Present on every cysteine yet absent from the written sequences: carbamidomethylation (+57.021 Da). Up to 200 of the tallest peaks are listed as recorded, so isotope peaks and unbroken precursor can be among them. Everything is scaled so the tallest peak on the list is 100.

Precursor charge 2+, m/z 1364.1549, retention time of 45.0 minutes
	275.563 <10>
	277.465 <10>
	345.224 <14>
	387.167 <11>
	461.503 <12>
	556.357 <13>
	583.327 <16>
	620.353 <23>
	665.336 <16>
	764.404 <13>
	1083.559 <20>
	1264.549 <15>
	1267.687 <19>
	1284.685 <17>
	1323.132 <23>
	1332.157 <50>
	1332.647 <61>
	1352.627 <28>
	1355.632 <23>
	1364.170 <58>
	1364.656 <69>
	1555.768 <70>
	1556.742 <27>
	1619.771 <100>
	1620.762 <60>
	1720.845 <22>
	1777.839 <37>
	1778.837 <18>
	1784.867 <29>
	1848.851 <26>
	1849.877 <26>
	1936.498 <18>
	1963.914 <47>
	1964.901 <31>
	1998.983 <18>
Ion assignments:
1619.771,y15
1555.768,y15-CH4SO
1332.647,precursor-CH4SO(2+) iso1
1620.762,y15 iso1
1332.157,precursor-CH4SO(2+)
1963.914,y19
1777.839,y17
1964.901,y19 iso1
1352.627,y12
1848.851,y18
1355.632,precursor-NH3(2+)
620.353,y5
1720.845,y16
1778.837,y17 iso1
1998.983,y20-CH4SO
665.336,b6
345.224,y3
764.404,b7
556.357,y5-CH4SO
387.167,b4-H2O
Proposed sequence: GISM(+15.99)FLVDAGTPGLSTGNEEDKM(+15.99)GIR
Conf.: 90%
PTMs: oxidation on M4 and oxidation on M23 | Precursor error: +2.2 ppm | Intensity explained: 65% | Bond coverage: 9 of 25 | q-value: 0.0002 | Organism: Anaerostipes caccae | Precursor neutral mass: 2726.295 Da

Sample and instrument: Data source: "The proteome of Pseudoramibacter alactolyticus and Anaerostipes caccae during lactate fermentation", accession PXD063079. Species listed for the study: Anaerostipes caccae and Pseudoramibacter alactolyticus. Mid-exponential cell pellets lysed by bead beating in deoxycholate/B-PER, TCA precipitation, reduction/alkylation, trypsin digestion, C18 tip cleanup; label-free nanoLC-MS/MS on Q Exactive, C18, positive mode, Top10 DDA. Experimental condition: material: cells; time: mid-exponential phase. The peptides come from proteins digested with trypsin. Peptides were fragmented with HCD and the spectra were recorded on Q Exactive.